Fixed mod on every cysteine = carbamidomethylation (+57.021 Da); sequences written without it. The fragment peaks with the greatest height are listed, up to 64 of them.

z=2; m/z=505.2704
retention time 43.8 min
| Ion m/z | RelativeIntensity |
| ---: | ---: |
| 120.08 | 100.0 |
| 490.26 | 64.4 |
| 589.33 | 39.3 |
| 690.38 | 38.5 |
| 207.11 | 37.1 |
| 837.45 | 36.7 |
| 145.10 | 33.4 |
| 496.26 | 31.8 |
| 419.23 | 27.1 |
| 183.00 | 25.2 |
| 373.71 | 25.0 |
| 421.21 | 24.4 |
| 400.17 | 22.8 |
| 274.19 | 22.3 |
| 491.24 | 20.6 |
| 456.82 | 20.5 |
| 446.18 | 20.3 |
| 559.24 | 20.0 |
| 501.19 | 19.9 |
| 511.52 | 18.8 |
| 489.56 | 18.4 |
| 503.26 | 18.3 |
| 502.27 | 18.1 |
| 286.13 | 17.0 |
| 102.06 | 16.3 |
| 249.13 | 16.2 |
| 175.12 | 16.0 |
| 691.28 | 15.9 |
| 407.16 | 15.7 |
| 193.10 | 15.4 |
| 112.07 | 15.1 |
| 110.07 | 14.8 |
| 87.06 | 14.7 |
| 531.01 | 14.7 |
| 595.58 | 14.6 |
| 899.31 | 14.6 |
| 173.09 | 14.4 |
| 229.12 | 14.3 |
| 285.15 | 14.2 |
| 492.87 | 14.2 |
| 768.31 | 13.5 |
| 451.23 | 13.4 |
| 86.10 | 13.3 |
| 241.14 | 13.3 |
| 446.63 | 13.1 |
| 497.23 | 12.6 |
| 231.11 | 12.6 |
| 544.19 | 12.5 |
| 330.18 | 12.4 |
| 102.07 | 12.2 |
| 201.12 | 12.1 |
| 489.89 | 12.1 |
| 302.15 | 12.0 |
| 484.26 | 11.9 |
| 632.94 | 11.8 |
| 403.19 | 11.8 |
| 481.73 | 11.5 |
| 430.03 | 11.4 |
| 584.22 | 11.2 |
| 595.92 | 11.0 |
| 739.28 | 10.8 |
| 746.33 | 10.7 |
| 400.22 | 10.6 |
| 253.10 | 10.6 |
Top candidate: ATFTVTDVR
Confidence: 99%
Close rivals: none
PTMs: none
Molecular formula: C44H72N12O15
Error: +2.2 ppm
Bonds covered: 6 of 8
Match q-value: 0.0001
From protein: ABC transporter permease (lolC, I3R6Q2)
Position in protein: 199-207
Species: Haloferax mediterranei
Observed mass: 1008.526 Da
Stretches of unproven order: A1-T2, T6-D7
Matched peaks:
ion	m/z
immonium F	120.08
a2	145.10
b2	173.09
y1	175.12
y2	274.19
b3-H2O	302.15
b4-H2O	403.19
y7++	419.23
b4	421.21
y4	490.26
parent-H2O++	496.26
b5-H2O	502.27
y5	589.33
y6	690.38
y7	837.45

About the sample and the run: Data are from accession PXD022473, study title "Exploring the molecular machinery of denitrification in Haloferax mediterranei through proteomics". The sample under study is from Haloferax mediterranei ATCC 33500. The sample: strain: R-4 (ATCC 33500); material: membrane fraction (detergent micelles); genotype: wild type; treatment: anaerobic with 50 mM nitrate (denitrifying); time: 6 days anaerobic incubation; medium: 20% salt water with 0.5% yeast extract; extract: Triton X-100 solubilised membrane proteins; method: reversed-phase peptide LC, positive ESI QTOF, Auto MS/MS. Cleavage enzyme: trypsin. The fragmentation method was CID.